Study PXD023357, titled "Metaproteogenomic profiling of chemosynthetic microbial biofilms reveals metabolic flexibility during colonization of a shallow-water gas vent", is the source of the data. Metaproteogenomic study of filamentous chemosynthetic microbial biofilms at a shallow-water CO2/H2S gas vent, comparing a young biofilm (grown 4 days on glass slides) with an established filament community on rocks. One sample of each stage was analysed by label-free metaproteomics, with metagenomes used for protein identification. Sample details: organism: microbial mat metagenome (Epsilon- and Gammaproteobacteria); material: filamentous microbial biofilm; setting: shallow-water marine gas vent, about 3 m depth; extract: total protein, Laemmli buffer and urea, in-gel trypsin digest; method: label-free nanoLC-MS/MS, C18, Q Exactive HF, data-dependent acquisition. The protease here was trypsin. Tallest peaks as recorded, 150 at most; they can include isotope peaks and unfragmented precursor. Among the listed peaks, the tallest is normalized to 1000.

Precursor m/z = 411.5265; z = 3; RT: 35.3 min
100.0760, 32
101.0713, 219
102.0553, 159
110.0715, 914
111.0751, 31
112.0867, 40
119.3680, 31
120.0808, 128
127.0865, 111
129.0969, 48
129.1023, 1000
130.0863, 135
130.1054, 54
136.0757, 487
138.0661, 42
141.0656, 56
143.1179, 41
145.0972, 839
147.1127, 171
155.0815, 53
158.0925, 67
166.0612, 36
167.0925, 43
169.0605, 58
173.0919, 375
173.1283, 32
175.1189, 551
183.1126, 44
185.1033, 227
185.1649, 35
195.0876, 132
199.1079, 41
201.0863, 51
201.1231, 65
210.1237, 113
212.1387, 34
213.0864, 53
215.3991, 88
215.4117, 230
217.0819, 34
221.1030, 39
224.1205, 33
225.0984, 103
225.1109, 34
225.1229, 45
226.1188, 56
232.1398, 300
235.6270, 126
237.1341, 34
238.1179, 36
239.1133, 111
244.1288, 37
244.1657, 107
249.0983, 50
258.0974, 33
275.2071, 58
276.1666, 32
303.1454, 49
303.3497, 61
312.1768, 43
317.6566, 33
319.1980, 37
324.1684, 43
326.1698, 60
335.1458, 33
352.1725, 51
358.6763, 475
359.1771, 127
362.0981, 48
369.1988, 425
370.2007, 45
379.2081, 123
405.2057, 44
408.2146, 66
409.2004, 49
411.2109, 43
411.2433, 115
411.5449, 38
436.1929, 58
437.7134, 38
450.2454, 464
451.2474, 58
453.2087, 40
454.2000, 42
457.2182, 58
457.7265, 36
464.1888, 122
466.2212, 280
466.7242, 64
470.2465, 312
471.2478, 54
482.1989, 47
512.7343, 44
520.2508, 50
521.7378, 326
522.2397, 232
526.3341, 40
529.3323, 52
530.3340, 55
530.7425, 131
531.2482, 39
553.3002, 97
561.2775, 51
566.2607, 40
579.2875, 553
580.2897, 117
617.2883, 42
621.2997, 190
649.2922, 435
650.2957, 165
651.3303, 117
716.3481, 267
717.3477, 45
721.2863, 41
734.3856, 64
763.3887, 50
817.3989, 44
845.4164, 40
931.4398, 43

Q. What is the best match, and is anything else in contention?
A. TAEGGTHEAGFR
Assignment confidence: firm

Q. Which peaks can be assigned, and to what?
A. 102.0553 immonium E, 110.0715 immonium H, 111.0751 immonium H 13C, 112.0867 immonium R-NH3, 120.0808 immonium F, 145.0972 a2, 155.0815 b2-H2O, 158.0925 y1-NH3, 173.0919 b2, 175.1189 y1, 201.0863 int. AE, 221.1030 int. TH-H2O, 239.1133 int. TH, 358.6763 y6^2+, 359.1771 y6^2+ 13C, 379.2081 y3, 409.2004 y7^2+, 437.7134 y8^2+, 450.2454 y4, 451.2474 y4 13C, 457.2182 y9-H2O^2+, 466.2212 y9^2+, 466.7242 y9^2+ 13C, 521.7378 y10-H2O^2+, 522.2397 y10-H2O^2+ 13C, 530.7425 y10^2+, 531.2482 y10^2+ 13C, 561.2775 y5-H2O, 566.2607 y11^2+, 579.2875 y5, 580.2897 y5 13C, 716.3481 y6, 717.3477 y6 13C, 817.3989 y7, 931.4398 y9

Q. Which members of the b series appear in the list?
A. b2.

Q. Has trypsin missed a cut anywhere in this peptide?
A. Zero.